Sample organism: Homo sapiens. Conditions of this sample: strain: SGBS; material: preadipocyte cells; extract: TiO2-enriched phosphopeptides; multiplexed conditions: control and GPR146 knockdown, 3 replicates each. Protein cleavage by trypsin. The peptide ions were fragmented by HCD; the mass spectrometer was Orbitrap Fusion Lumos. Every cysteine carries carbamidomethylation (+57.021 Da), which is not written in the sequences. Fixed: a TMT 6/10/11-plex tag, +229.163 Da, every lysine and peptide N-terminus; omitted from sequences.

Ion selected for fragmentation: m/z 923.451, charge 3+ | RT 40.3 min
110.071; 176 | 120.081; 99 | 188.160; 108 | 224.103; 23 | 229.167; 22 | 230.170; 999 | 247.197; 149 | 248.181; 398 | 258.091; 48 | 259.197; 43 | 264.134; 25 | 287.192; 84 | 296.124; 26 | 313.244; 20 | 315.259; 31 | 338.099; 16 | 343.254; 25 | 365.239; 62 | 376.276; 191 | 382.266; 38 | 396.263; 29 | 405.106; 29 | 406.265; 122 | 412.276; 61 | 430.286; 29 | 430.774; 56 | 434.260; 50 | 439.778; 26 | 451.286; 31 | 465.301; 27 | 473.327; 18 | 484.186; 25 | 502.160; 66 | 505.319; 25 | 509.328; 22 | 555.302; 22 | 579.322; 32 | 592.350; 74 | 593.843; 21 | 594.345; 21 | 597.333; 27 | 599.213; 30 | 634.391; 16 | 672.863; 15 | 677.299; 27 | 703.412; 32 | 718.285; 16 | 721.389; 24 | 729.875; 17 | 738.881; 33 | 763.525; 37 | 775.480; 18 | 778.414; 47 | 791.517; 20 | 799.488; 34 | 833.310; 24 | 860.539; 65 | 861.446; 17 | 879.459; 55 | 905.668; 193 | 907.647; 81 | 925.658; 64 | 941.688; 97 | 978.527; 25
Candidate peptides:
- GFKS[Phospho]PPCEDFSVTGESEK [probable, 90%]
- GFKSPPCEDFS[Phospho]VTGESEK [outside chance, 10%]
These differ only in where the modification sits.
Explained intensity: 51%
Species: Homo sapiens
Observed mass: 2767.331 Da
Assigned peaks (best match):
  230.170 tag ion
  376.276 y1
  406.265 a2
  120.081 imm. F
  287.192 b1
  592.350 y3
  502.160 internal PCED
  860.539 b4-H3PO4
  430.774 b4-H3PO4++
  879.459 y6
  434.260 b2
  778.414 y5
  259.197 a1
  763.525 a3
  599.213 internal PPCED
  396.263 b3++
  405.106 internal CED
  484.186 internal PPCE
  505.319 y2
  978.527 y7
  721.389 y4
  791.517 b3
  729.875 b9-H3PO4++
  861.446 y6-H2O